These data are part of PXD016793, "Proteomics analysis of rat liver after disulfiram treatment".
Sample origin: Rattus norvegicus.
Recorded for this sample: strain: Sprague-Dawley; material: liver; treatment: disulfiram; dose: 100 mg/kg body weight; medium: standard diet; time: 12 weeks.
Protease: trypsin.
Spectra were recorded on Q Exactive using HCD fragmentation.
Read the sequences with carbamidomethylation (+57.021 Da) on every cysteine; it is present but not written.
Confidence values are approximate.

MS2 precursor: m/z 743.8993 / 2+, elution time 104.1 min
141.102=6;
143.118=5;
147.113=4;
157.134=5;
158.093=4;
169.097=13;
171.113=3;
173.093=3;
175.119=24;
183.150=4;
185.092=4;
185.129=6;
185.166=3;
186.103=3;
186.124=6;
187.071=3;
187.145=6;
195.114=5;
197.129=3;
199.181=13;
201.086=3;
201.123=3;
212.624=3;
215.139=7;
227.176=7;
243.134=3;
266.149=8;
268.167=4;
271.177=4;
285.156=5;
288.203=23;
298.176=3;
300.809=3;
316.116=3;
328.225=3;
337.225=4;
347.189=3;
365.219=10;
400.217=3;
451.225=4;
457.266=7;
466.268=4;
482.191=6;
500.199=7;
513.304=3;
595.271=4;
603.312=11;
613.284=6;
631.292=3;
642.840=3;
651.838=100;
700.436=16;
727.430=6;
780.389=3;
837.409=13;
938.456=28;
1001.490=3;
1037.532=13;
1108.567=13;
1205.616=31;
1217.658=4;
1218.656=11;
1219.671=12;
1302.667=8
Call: IAPPAVTGSLEFER - 99%
PTMs: none
Formula: C67H107N17O21
Calculated mass: 1485.7827 Da
Precursor mass error: +0.9 ppm
Intensity explained: 61%
Bonds covered: 9 of 13
Protein's organism: Rattus norvegicus
Order taken from the database: I1-A2, S9-E11, F12-E13
Fragment annotation:
141.102,int. AP-28
143.118,int. AV-28
157.134,a2
158.093,y1-17
169.097,int. AP
171.113,int. AV
175.119,y1
185.129,b2
195.114,int. PP
201.123,int. VT
215.139,int. LE-28
243.134,int. LE
266.149,int. APP
268.167,int. PAV
365.219,int. PPAV
451.225,y3
466.268,int. PPAVT
603.312,y11^2+
651.838,y12^2+
780.389,y6
837.409,y7
938.456,y8
1037.532,y9
1108.567,y10
1205.616,y11
1302.667,y12